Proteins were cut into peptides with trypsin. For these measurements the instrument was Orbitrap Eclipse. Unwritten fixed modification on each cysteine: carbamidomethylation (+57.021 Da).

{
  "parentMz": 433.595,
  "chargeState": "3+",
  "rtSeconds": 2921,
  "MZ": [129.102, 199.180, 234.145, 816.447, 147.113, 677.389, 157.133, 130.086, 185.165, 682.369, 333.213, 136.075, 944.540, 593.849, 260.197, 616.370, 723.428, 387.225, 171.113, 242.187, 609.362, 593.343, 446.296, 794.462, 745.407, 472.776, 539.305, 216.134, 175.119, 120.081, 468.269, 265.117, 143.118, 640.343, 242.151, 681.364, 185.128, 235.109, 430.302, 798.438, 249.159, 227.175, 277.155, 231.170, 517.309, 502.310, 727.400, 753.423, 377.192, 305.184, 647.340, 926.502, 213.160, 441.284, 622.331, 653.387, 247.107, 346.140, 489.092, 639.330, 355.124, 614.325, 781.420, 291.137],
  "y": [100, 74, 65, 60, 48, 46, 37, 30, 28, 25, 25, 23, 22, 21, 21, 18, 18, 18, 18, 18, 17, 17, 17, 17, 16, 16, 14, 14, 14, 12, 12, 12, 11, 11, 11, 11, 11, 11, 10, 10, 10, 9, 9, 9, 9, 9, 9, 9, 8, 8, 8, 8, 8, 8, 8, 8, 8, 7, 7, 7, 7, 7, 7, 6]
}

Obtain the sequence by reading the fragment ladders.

Since the precursor at m/z 433.595 has charge 3+, its neutral mass is 1297.763 Da.

y ions in order from the C-terminus, measured from water plus a proton (19.018):
y1 147.113: +128.095 = K
y2 260.197: +113.084 = L/I
y4 430.302: +170.105 = possibly A + V, or G + L/I (order not shown)
y? 616.370: +186.068 = possibly W, or A + D, or E + G (order not shown)
y? 745.407: +129.037 = E
y? 816.447: +71.040 = A
y? 944.540: +128.093 = K
From the last y ion up to MH+: 354.23 = a gap, left open

b series | from N-terminus | start H+ (1.007):
b2 171.113: +170.106 = possibly A + V, or G + L/I (order not shown)
b3 242.151: +71.038 = A
b? 926.502: +684.351 = a gap, left open
Remainder from the last b ion to MH+ minus water: 354.26 = a gap, left open

b 242.151 plus y 944.540 differs from the neutral mass plus two protons by 113.09 = L/I
b 926.502 plus y 430.302 differs from the neutral mass plus two protons by 57.03 = G
b 926.502 plus y 260.197 differs from the neutral mass plus two protons by 113.08 = L/I

Combined: <gap 170.106>ALKAE<gap 186.068>GLLK. These steps give only the mass of each gap. I and L are not distinguished.

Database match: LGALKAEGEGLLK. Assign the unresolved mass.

- LG: calculated 170.106, observed 170.106
- GE: calculated 186.064, observed 186.068
Calculated mass 1297.761 Da; observed 1297.763 Da.

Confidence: near certain
Annotated peaks: 147.113 is y1; 260.197 is y2; 430.302 is y4; 616.370 is y6; 745.407 is y7; 816.447 is y8; 944.540 is y9; 472.776 is y9(2+); 593.343 is y12(2+); 171.113 is b2; 242.151 is b3; 926.502 is b10; 129.102 is y1-H2O; 130.086 is y1-NH3; 242.187 is y2-H2O; 727.400 is y7-H2O; 798.438 is y8-H2O; 143.118 is a2; 593.849 is y12(2+) 13C
Probably mixed in: VIEYAALAHGVR, charge 3, m/z 433.58; its peaks: 175.119 is y1; 213.160 is b2; 468.269 is y4; 539.305 is y5; 647.340 is b6; 723.428 is y7; 794.462 is y8